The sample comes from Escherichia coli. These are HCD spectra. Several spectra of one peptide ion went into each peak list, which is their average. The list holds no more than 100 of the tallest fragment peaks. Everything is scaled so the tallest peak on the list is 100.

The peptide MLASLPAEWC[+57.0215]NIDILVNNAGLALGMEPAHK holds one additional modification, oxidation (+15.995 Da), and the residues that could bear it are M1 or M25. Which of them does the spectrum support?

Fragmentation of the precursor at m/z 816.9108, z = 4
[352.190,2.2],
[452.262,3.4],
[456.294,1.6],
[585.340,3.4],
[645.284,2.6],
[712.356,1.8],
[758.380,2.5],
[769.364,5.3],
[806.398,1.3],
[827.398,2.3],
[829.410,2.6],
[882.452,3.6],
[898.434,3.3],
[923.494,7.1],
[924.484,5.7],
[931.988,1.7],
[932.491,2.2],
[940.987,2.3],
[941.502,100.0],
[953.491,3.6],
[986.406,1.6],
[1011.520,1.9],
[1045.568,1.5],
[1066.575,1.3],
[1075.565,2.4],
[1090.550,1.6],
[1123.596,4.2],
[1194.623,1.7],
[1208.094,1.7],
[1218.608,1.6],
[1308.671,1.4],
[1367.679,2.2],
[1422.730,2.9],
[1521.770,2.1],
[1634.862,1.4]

Localization to M1 is in line with b8 at 829.410, y9 at 953.491 and y11 at 1123.596; localization to M25 is not. M1 is the modified position, so the peptide reads M[+15.9949]LASLPAEWC[+57.0215]NIDILVNNAGLALGMEPAHK.

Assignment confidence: 95%
Peak identities: 452.262 [y4]; 712.356 [y6]; 769.364 [y7]; 829.410 [b8]; 882.452 [y8]; 923.494 [y18-NH3²⁺]; 931.988 [y18²⁺]; 932.491 [y18²⁺+i]; 953.491 [y9]; 1045.568 [y20²⁺]; 1066.575 [y10]; 1123.596 [y11]; 1194.623 [y12]; 1218.608 [y22²⁺]; 1308.671 [y13]; 1422.730 [y14]; 1521.770 [y15]; 1634.862 [y16]